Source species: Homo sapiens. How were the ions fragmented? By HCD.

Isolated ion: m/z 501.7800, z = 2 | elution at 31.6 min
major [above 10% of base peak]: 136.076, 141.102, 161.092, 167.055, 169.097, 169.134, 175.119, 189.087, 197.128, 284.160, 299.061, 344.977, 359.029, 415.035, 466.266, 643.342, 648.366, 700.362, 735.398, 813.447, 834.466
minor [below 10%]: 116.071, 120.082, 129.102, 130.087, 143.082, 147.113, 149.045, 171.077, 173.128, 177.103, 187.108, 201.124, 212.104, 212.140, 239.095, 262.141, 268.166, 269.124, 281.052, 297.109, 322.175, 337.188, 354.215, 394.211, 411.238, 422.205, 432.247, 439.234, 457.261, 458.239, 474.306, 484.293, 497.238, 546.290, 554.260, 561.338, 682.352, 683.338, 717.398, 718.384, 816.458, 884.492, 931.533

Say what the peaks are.
175.119 y1 | 474.306 y4 | 561.338 y5 | 648.366 y6 | 735.398 y7 | 834.466 y8 | 931.533 y9 | 466.266 y9^2+ | 169.097 b2 | 268.166 b3 | 717.398 y7-18 | 718.384 y7-17 | 816.458 y8-18 | 457.261 y9-18^2+ | 337.188 b4-18 | 141.102 a2 | 284.160 PVS internal

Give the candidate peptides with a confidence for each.
APVSSSLSVR
Probability correct: 90%

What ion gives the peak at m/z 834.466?
What appears at m/z 834.466 is y8, namely the last 8 residues (VSSSLSVR), charge 1+.

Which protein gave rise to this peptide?
Neurofilament light polypeptide (NEFL, P07196), residues 45 to 54.

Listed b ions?
b2 and b3.